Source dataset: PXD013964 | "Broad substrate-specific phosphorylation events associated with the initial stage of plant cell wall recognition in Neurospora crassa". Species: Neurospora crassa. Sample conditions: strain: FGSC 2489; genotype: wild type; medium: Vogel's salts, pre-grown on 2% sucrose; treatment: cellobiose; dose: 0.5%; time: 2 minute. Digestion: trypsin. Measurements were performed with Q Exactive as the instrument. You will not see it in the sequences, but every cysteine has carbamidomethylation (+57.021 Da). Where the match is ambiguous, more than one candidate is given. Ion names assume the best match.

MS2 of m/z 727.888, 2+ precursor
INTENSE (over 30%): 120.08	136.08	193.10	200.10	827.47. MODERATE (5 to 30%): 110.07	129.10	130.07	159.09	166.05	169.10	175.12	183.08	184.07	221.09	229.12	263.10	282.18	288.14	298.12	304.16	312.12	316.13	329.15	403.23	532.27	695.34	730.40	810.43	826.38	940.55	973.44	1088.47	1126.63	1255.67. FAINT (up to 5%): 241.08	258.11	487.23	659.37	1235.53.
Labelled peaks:
y_1 +R 175.12
y_2 +E 304.16
y_5 +LLE 659.37
y_7 +PA 827.47
y_8 +L 940.55
y_9 +W 1126.63
y_10 +E 1255.67
b_2 +AQ 200.10
b_3 +E 329.15
y_7-NH3 810.43
b_2-NH3 183.08
b_3-NH3 312.12
int. PA 169.10
int. QE 258.11
int. LPA 282.18
int. EW-CO 288.14
int. EW-H2O 298.12
int. EW 316.13
immonium W 159.09
Proposed peptide: AQEWLPALLEER (confidence 0.99)
Chemical formula: C66H103N17O20
Monoisotopic mass: 1453.7565 Da
Bond coverage: 7 of 11
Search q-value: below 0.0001
Source protein: Cystathionine beta-lyase (NCU00522, Q7SCL5)